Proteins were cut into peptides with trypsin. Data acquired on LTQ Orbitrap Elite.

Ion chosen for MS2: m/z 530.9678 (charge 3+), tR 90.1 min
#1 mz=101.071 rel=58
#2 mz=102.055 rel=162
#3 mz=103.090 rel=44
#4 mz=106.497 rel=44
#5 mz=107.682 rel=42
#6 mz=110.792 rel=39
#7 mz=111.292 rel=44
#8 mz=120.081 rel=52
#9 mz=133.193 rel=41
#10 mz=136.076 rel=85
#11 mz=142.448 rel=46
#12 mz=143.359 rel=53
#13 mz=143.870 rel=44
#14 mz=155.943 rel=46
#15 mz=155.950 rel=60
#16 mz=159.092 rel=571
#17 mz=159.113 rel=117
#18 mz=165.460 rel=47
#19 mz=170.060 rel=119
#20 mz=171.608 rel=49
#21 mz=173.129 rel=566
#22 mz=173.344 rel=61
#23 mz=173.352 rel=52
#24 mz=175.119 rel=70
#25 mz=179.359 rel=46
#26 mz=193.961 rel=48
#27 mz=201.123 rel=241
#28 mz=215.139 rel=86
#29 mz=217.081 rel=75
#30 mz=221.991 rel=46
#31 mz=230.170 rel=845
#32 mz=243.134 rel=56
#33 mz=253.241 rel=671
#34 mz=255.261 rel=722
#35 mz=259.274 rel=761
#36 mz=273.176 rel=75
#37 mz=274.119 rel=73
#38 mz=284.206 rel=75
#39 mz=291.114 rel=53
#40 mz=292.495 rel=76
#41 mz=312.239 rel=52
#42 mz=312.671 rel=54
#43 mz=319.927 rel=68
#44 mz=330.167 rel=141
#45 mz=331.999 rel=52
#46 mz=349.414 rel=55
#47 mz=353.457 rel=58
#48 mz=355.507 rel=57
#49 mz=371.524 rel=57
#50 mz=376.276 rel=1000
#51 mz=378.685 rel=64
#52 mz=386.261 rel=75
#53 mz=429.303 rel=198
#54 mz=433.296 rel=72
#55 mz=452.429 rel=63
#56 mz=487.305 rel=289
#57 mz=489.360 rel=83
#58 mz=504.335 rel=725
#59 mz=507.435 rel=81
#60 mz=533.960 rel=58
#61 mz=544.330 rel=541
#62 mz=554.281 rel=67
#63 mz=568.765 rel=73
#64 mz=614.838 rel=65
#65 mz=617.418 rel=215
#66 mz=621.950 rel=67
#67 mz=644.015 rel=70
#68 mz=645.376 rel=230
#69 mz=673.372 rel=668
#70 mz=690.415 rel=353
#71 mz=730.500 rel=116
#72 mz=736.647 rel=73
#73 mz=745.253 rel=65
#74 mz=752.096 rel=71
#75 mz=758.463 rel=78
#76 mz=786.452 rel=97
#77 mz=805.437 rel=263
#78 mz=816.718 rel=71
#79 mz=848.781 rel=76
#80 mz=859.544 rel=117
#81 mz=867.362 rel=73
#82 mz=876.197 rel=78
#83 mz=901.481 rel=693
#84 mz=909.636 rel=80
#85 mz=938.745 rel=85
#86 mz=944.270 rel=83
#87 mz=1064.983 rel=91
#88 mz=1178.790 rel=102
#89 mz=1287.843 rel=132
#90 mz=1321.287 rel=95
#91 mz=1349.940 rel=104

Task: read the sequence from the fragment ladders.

Precursor m/z 530.9678 at 3+ works out to 1589.882 Da neutral mass.

The y series is read from the C-terminus and starts from water plus a proton (19.018):
y1 376.276: +357.258 = K(+229.16)
y2 504.335: +128.059 = Q
y3 690.415: +186.080 = W
y4 805.437: +115.022 = D
What is left from the last y ion to MH+: 785.45 = a stretch of undetermined residues

Here is the b series, read from the N-terminus and starting from a proton (1.007):
b2 429.303: +428.296 = a gap that could be A + K(+229.16)
b3 544.330: +115.027 = D
b4 673.372: +129.042 = E
b5 786.452: +113.080 = L/I
b6 901.481: +115.029 = D
The whole peptide (MH+ - H2O) lies 671.40 above the last b ion, matching a stretch of undetermined residues

These singly charged ions give only part of the sequence: <428.296>DELDWQK(tmt). L stands for leucine or isoleucine, which have the same mass.

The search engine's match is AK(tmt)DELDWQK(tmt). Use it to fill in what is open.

428.296 Da is AK(tmt), whose residues add up to 428.295.
Calculated mass 1589.882 Da; observed 1589.882 Da.

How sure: 0.99
Interpreted peaks: 376.276 y1 | 504.335 y2 | 690.415 y3 | 805.437 y4 | 429.303 b2 | 544.330 b3 | 673.372 b4 | 786.452 b5 | 901.481 b6 | 487.305 y2-NH3 | 645.376 a4 | 758.463 a5 | 101.071 imm. Q | 102.055 imm. E | 159.092 imm. W | 230.170 whole tag